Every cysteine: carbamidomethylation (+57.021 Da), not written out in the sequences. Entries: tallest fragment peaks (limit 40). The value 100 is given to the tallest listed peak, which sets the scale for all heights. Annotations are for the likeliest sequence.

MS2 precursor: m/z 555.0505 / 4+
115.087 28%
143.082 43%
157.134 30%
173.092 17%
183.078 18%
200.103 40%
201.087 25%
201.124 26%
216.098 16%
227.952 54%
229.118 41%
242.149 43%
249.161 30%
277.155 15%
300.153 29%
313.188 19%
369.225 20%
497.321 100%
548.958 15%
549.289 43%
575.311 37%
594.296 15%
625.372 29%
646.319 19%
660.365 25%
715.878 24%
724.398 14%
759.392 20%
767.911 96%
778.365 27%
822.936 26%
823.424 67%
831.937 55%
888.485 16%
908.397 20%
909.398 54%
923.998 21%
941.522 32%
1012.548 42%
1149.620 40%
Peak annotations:
497.321 y4
249.161 y4++
625.372 y5 +Q
313.188 y5++
941.522 y8 +TSQ
1012.548 y9 +A
1149.620 y10 +H
575.311 y10++
660.365 y12++ +AV
724.398 y13++ +Q
767.911 y14++ +S
831.937 y15++ +Q
888.485 y16++ +L
923.998 y17++ +A
143.082 b2 +AA
242.149 b3 +V
715.878 y13-NH3++
759.392 y14-NH3++
822.936 y15-H2O++
823.424 y15-NH3++
115.087 a2
173.092 internal-AT
183.078 internal-EA-H2O
200.103 internal-QA
201.087 internal-EA
201.124 internal-VE-CO
216.098 internal-QS
229.118 internal-VE
300.153 internal-AVE
Top hit: AAVEALQSQAVHATSQQPPRK
Confidence: 0.99
Close rivals: none in contention
PTMs: none
Precursor mass error: +3.0 ppm
Intensity explained: 77%
Bond coverage: 13 of 20
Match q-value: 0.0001
Protein: Septin (Sept8, A0AAX6NTR3)
Location: 403-423
Observed mass: 2216.173 Da
Residues whose order the peaks leave open: A10-V11, T14-Q16, P18-K21

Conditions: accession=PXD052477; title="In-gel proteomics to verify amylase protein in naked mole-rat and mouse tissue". Species listed for the study: Mus musculus and Heterocephalus glaber. Recorded for this sample: extract: in-gel tryptic digest. The proteins had been digested by trypsin. Peptides were fragmented with HCD and the spectra were recorded on Orbitrap Exploris 480.